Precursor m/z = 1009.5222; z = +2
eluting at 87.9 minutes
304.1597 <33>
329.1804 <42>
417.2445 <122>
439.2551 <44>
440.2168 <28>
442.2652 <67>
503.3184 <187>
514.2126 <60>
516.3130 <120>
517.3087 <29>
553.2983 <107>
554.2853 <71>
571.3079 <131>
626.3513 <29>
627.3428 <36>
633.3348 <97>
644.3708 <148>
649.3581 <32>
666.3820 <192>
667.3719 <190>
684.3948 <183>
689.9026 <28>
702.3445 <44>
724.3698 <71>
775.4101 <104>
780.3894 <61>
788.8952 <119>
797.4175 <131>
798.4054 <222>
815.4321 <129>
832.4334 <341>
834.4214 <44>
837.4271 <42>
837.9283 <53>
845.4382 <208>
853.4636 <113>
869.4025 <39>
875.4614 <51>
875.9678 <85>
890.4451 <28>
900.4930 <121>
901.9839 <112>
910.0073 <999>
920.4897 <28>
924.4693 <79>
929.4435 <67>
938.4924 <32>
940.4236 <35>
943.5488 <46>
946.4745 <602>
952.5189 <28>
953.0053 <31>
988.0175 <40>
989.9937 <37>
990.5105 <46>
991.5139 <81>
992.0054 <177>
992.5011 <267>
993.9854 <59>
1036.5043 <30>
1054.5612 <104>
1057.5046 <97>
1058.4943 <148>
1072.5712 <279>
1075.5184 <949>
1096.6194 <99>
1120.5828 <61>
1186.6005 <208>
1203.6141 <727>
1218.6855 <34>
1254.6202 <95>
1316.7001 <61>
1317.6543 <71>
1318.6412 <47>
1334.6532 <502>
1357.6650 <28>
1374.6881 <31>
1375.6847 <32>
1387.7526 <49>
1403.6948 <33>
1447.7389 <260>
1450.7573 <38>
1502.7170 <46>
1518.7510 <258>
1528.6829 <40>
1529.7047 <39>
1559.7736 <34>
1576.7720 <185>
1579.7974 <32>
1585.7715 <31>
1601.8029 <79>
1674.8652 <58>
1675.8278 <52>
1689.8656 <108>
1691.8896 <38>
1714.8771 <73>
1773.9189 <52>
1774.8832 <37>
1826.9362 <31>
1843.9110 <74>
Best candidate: NTIIELMKENGMQVIER [0.99]
Mods: none; Formula: C85H148N24O28S2; Calculated monoisotopic mass: 2017.0336 Da; Mass error: -1.9 ppm; Share of listed intensity explained: 63%; Bond coverage: 15 of 16; Residues whose order the peaks leave open: N1-T2
Peak assignments: 304.1597 = y2 | 329.1804 = b3 | 417.2445 = y3 | 442.2652 = b4 | 516.3130 = y4 | 553.2983 = b5-H2O | 554.2853 = b5-NH3 | 571.3079 = b5 | 627.3428 = y5-NH3 | 644.3708 = y5 | 666.3820 = b6-H2O | 667.3719 = b6-NH3 | 684.3948 = b6 | 724.3698 = y12++ | 775.4101 = y6 | 780.3894 = y13-NH3++ | 788.8952 = y13++ | 797.4175 = b7-H2O | 798.4054 = b7-NH3 | 815.4321 = b7 | 832.4334 = y7 | 845.4382 = y14++ | 901.9839 = y15++ | 929.4435 = y8-NH3 | 946.4745 = y8 | 1054.5612 = b9-H2O | 1057.5046 = y9-H2O | 1058.4943 = y9-NH3 | 1072.5712 = b9 | 1075.5184 = y9 | 1186.6005 = b10 | 1203.6141 = y10 | 1334.6532 = y11 | 1357.6650 = b12-NH3 | 1374.6881 = b12 | 1375.6847 = b12 M+1 | 1447.7389 = y12 | 1502.7170 = b13 | 1559.7736 = y13-NH3 | 1576.7720 = y13 | 1601.8029 = b14 | 1689.8656 = y14 | 1714.8771 = b15 | 1843.9110 = b16

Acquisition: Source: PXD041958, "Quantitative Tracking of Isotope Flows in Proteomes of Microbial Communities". Sample conditions: organism: acid mine drainage microbial community; material: biofilm; time: time point 0; setting: laboratory bioreactor, 40 °C, aerobic. Protein digestion was performed with trypsin. Spectra were recorded on LTQ Orbitrap Velos using CID fragmentation.